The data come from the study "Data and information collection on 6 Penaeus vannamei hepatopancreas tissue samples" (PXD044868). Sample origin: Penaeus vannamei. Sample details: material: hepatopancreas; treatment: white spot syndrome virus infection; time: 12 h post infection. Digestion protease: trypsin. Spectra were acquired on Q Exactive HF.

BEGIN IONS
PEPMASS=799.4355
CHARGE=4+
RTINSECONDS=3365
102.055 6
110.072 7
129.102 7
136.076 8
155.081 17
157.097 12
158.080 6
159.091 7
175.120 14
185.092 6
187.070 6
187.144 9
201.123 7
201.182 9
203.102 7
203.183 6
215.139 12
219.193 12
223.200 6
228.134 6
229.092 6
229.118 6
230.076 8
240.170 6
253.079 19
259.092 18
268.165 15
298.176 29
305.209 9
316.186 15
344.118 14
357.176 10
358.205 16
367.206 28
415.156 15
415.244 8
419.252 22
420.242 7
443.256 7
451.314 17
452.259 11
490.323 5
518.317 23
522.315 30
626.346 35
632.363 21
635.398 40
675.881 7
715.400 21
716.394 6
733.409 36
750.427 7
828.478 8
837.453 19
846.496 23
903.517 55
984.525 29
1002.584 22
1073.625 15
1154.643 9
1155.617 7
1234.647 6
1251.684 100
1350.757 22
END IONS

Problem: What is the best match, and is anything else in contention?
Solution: [iTRAQ8plex]-NVNTIGVANNDITTIVPGIFSDLPHLR - 0.99

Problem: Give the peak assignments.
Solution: 110.072 immonium H; 129.102 GV-CO internal; 155.081 PG internal; 157.097 GV internal; 175.120 y1; 185.092 TT-H2O internal; 187.144 TI-CO internal; 201.123 DI-CO internal; 203.102 TT internal; 215.139 TI internal; 228.134 GVA internal; 229.092 NN internal; 229.118 DI internal; 230.076 ND internal; 268.165 PGI internal; 298.176 ITT-H2O internal; 316.186 ITT internal; 344.118 NND internal; 367.206 y6-NH3++; 415.156 ANND internal; 419.252 b1; 490.323 a2; 518.317 b2; 522.315 y4; 626.346 y11++; 632.363 b3; 635.398 y5; 675.881 y12++; 715.400 b4-H2O; 716.394 b4-NH3; 733.409 b4; 750.427 y6; 828.478 b5-H2O; 837.453 y7; 846.496 b5; 903.517 b6; 984.525 y8; 1002.584 b7; 1073.625 b8; 1154.643 y10; 1234.647 y11-NH3; 1251.684 y11; 1350.757 y12

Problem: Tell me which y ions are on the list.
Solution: y1, y4, y5, y6, y7, y8, y10, y11 and y12.